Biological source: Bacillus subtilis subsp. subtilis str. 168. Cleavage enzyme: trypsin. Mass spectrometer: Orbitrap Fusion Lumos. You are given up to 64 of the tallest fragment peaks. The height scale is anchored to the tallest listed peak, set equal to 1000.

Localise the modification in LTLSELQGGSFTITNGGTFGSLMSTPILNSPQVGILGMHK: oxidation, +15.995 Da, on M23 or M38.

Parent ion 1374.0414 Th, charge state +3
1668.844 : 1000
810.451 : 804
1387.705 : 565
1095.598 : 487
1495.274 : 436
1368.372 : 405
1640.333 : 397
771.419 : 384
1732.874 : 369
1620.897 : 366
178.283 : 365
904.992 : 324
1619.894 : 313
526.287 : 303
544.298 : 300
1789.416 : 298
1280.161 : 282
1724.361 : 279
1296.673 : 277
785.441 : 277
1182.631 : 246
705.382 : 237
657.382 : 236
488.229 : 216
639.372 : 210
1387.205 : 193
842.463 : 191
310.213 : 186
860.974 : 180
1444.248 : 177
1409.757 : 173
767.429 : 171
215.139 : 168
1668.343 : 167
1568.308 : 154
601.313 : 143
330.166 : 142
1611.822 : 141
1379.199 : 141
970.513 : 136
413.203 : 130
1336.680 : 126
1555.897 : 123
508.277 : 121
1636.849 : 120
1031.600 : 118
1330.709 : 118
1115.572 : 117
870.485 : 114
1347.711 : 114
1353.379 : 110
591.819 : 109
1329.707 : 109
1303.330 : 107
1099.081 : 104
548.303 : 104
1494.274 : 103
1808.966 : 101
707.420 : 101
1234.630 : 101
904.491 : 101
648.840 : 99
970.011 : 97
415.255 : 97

The peptide is LTLSELQGGSFTITNGGTFGSLMSTPILNSPQVGILGM(ox)HK, with the modification on M38. ion(s): y7 at 771.419, y15++ at 810.451 and y10 at 1095.598 | fits: M38 | does not fit: M23.

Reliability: very high, 99%
What each peak is: 810.451: y15++; 1387.705: y27++ isotope; 1095.598: y10; 1368.372: precursor-NH3+++; 771.419: y7; 1620.897: y15 isotope; 1619.894: y15; 526.287: b5-H2O; 544.298: b5; 1296.673: y12; 785.441: b7; 1182.631: y11; 705.382: y13++; 657.382: b6; 488.229: y4; 639.372: b6-H2O; 1387.205: y27++; 842.463: b8; 310.213: b3-H2O; 860.974: y16++; 1409.757: y13; 767.429: b7-H2O; 215.139: b2; 1668.343: y33++; 601.313: y5; 330.166: int(LSE); 970.513: y18++ isotope; 1336.680: y26++; 1555.897: y15-CH4SO; 1031.600: y10-CH4SO; 1330.709: b13-H2O isotope; 1115.572: b11-H2O; 870.485: y8; 1347.711: b13; 591.819: y11++; 1329.707: b13-H2O; 548.303: y10++; 1494.274: y29++; 707.420: y7-CH4SO; 1234.630: b12; 904.491: y17++; 648.840: y12++; 970.011: y18++; 415.255: b4